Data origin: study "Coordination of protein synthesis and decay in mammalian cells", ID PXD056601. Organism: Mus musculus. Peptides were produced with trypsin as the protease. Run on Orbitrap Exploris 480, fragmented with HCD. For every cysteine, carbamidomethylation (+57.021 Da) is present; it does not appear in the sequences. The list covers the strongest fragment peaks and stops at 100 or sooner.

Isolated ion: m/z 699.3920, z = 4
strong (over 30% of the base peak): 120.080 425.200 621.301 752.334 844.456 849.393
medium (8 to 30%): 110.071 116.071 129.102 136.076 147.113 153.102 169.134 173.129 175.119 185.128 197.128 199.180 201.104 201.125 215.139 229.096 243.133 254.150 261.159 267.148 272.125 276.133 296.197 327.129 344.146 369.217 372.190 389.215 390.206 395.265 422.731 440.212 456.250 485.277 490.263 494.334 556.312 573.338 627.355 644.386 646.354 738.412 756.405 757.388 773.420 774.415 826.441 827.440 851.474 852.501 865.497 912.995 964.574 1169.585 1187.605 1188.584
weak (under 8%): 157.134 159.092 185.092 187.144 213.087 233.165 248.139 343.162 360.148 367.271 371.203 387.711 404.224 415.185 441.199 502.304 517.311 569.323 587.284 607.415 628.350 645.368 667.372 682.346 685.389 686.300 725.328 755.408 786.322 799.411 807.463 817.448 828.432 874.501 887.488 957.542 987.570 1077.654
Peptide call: VPVVVLEDILATKPSIASLPMMSLDR (0.99)
Chemical formula: C125H216N30O37S2 | Monoisotopic mass: 2793.5384 Da | Error: +0.2 ppm | Explained intensity: 34% | Bond coverage: 14 of 25 | Source protein: Chromatin assembly factor 1 subunit A (Chaf1a, Q9QWF0) | Precursor neutral mass: 2793.539 Da | Order not fixed by the main ion series: V1-P2, E7-D8, A11-T12, K13-L19, S23-D25
Assigned peaks: {"y(1)": 175.12, "y(4)": 490.26, "y(5)": 621.30, "y(6)": 752.33, "y(7)": 849.39, "y(7)++": 425.20, "y(14)++": 773.42, "b(2)": 197.13, "b(3)": 296.20, "b(4)": 395.27, "b(5)": 494.33, "b(6)": 607.42, "b(8)": 851.47, "b(9)": 964.57, "b(10)": 1077.65, "a(2)": 169.13, "a(4)": 367.27}